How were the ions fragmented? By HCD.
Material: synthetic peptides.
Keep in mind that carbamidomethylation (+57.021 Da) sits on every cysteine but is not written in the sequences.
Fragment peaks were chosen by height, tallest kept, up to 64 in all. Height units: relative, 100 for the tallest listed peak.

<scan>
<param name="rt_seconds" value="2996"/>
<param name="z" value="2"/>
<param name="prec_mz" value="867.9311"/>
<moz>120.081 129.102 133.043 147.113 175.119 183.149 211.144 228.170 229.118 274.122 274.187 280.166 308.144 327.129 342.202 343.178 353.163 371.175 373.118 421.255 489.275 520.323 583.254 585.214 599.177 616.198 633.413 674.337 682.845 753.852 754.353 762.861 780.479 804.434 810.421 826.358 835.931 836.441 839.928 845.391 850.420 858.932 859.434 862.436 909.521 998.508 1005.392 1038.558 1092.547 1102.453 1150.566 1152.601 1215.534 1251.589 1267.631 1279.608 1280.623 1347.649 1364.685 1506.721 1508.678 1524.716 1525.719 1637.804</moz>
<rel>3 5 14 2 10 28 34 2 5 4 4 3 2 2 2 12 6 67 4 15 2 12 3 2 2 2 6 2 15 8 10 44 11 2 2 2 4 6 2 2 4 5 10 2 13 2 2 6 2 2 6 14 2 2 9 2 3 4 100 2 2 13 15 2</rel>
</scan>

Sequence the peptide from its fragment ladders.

The precursor's neutral mass is 1733.848 Da, given m/z 867.9311 and charge 2+.

y-ion ladder, read starting at the C-terminus, from H2O plus a proton (19.018):
y1 175.119: +156.101 = R
y2 274.187: +99.068 = V
y3 421.255: +147.068 = F
y4 520.323: +99.068 = V
y5 633.413: +113.090 = L/I
y6 780.479: +147.066 = F
y7 909.521: +129.042 = E
y8 1038.558: +129.037 = E
y9 1152.601: +114.043 = N
y10 1267.631: +115.030 = D
y11 1364.685: +97.054 = P
y12 1524.716: +160.031 = C(+57.02)
y13 1637.804: +113.088 = L/I
Spacing between the final y ion and MH+: 97.05 = P

b fragments, read from the N-terminus, starting with one proton (1.007):
b2 211.144: +210.137 = a gap that may be L/I + P (this step gives no order)
b3 371.175: +160.031 = C(+57.02)
b5 583.254: +212.079 = a gap that may be D + P (this step gives no order)
b ion 1102.453: +519.199 = a stretch of undetermined residues
b ion 1215.534: +113.081 = L/I

The matching sequence is PLCPDNEEFIVFVR, which has a calculated mass of 1733.845 Da. The ladders do not distinguish L from I.

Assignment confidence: 99%
Marked peaks: y11 at 1364.685, b3 at 371.175, y12 2+ at 762.861, b2 at 211.144, a2 at 183.149, y3 at 421.255, y11 2+ at 682.845, y12 iso1 at 1525.719, immonium C(cam) at 133.043, y9 at 1152.601, y7 at 909.521, y12 at 1524.716, y4 at 520.323, a3 at 343.178, y6 at 780.479, y1 at 175.119, y12-NH3 2+ at 754.353, precursor-H2O 2+ iso1 at 859.434, y10 at 1267.631, y12-H2O 2+ at 753.852, y8 at 1038.558, y5 at 633.413, b3-H2O at 353.163, precursor-H2O 2+ at 858.932, y2 at 274.187, int LC at 274.122, y11-NH3 at 1347.649, int CPD at 373.118, b5 at 583.254, immonium F at 120.081, y11-NH3 2+ at 674.337, y13 at 1637.804, b10 at 1215.534, b9 at 1102.453, int PDNEE at 585.214, int PDN at 327.129